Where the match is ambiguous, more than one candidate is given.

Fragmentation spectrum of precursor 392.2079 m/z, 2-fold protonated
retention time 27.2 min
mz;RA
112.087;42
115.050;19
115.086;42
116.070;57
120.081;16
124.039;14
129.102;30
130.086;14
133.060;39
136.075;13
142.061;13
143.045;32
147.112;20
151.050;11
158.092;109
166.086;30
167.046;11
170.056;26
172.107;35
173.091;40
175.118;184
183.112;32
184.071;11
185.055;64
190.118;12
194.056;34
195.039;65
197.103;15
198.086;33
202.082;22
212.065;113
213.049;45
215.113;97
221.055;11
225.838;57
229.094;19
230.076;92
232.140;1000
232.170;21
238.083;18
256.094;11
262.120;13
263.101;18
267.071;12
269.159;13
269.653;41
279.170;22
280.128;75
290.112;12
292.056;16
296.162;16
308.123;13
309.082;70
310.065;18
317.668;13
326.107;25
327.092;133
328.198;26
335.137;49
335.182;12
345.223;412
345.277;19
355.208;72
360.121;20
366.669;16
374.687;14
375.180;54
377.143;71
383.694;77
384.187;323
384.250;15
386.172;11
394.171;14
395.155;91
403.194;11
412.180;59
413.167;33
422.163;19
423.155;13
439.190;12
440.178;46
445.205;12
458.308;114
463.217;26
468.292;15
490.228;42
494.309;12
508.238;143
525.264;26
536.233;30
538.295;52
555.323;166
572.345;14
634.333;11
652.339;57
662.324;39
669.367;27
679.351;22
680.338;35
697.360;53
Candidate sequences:
* D[Dehydrated]NNLLGR (0.90)
PTMs: dehydration on D1
Formula: C32H54N12O11
Precursor mass error: -2.9 ppm
Matched intensity: 48%
Precursor neutral mass: 782.401 Da
Residues whose order the peaks leave open: D1-N2
Fragment ions: 232.140 [y(2)]; 345.223 [y(3)]; 175.118 [y(1)]; 555.323 [y(5)-NH3]; 458.308 [y(4)]; 212.065 [b(2)]; 158.092 [y(1)-NH3]; 215.113 [y(2)-NH3]; 383.694 [p-NH3^2]; 309.082 [b(3)-NH3]; 195.039 [b(2)-NH3]; 112.087 [Imm-R-NH3]; 194.056 [b(2)-H2O]; 669.367 [y(6)-NH3]; 328.198 [y(3)-NH3]; 326.107 [b(3)]; 422.163 [b(4)-NH3]; 229.094 [int(NN)]; 572.345 [y(5)]; 439.190 [b(4)]; 335.182 [y(6)-NH3^2]; 184.071 [a(2)]

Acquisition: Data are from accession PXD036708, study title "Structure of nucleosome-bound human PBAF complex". Source organism: Homo sapiens. Sample conditions: strain: Expi293F; material: purified recombinant PBAF complex bound to acetylated nucleosome; treatment: DSS cross-linking with ADP-BeF3. The proteins had been digested by trypsin. Spectra were acquired by HCD fragmentation; the instrument was Q Exactive.